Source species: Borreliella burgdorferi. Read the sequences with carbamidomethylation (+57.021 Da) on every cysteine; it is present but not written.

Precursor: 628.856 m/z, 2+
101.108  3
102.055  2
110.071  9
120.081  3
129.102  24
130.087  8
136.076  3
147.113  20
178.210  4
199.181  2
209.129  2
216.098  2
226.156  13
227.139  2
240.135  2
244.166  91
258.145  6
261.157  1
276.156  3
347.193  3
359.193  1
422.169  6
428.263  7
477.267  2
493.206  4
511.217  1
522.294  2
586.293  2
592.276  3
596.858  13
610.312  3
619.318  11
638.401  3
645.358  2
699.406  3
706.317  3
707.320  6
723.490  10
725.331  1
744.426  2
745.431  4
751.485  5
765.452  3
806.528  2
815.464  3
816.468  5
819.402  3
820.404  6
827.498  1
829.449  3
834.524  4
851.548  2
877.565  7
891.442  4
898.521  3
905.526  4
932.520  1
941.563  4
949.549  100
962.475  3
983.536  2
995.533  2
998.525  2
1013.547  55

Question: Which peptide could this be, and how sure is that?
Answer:
1. TGIRPLIM(+15.99)DPK: confident, 99%

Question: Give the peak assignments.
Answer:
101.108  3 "immonium K"
102.055  2 "unknown"
110.071  9 "unknown"
120.081  3 "unknown"
129.102  24 "y1-18"
130.087  8 "y1-17"
136.076  3 "unknown"
147.113  20 "y1"
178.210  4 "unknown"
199.181  2 "unknown"
209.129  2 "unknown"
216.098  2 "unknown"
226.156  13 "y2-18"
227.139  2 "y2-17"
240.135  2 "unknown"
244.166  91 "y2"
258.145  6 "unknown"
261.157  1 "unknown"
276.156  3 "unknown"
347.193  3 "unknown"
359.193  1 "y3"
422.169  6 "unknown"
428.263  7 "b4"
477.267  2 "unknown"
493.206  4 "unknown"
511.217  1 "unknown"
522.294  2 "unknown"
586.293  2 "int PLIM(+15.99)D"
592.276  3 "unknown"
596.858  13 "prec-64(2+)"
610.312  3 "unknown"
619.318  11 "y5"
638.401  3 "b6"
645.358  2 "unknown"
699.406  3 "unknown"
706.317  3 "unknown"
707.320  6 "unknown"
723.490  10 "a7"
725.331  1 "unknown"
744.426  2 "unknown"
745.431  4 "unknown"
751.485  5 "b7"
765.452  3 "y7-64"
806.528  2 "unknown"
815.464  3 "unknown"
816.468  5 "unknown"
819.402  3 "unknown"
820.404  6 "unknown"
827.498  1 "unknown"
829.449  3 "y7"
834.524  4 "b8-64"
851.548  2 "unknown"
877.565  7 "unknown"
891.442  4 "unknown"
898.521  3 "b8"
905.526  4 "unknown"
932.520  1 "unknown"
941.563  4 "unknown"
949.549  100 "b9-64"
962.475  3 "unknown"
983.536  2 "unknown"
995.533  2 "b9-18"
998.525  2 "unknown"
1013.547  55 "b9"

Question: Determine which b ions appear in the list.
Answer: b4, b6, b7, b8 and b9.

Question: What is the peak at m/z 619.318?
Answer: That's y5 at m/z 619.318, in other words the last 5 residues (IMDPK), charge 1+.

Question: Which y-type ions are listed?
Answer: y1, y2, y3, y5 and y7.